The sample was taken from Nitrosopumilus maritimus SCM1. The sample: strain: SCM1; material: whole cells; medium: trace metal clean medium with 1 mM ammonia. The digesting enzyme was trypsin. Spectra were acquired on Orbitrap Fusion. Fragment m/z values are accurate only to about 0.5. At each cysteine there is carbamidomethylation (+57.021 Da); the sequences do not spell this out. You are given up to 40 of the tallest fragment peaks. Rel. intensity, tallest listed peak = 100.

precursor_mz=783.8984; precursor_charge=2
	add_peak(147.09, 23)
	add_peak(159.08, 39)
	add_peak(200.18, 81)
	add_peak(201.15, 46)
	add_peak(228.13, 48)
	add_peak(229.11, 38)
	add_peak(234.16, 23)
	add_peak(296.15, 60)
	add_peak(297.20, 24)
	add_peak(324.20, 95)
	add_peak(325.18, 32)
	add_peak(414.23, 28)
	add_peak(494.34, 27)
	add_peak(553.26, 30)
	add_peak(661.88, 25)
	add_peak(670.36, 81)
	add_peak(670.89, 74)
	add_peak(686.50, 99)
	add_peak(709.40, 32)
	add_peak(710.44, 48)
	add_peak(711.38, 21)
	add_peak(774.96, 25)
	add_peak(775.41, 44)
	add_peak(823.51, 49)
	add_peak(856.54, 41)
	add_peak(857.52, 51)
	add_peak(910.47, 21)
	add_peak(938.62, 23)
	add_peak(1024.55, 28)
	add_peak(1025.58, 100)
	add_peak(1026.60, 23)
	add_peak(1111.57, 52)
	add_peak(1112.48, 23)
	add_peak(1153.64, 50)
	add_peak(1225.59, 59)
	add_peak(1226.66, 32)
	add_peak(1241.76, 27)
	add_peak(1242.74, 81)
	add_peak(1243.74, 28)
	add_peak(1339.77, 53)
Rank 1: NIWQSDHPVAMIR (confidence 99%)
Modified residues: none
Theoretical neutral mass: 1565.7773 Da
Precursor mass error: +3.2 ppm
Share of listed intensity explained: 39%
Protein: Fructose-bisphosphate aldolase (Nmar_1078, A9A4J6)
Taxon: Nitrosopumilus maritimus
Stretches of unproven order: N1-I2, P8-R13
Marked peaks: 159.08: W immonium; 200.18: a2; 228.13: b2; 414.23: b3; 670.36: y11^2; 686.50: y6; 774.96: prec-H2O^2; 823.51: y7; 938.62: y8; 1025.58: y9; 1026.60: y9 isotope; 1153.64: y10; 1339.77: y11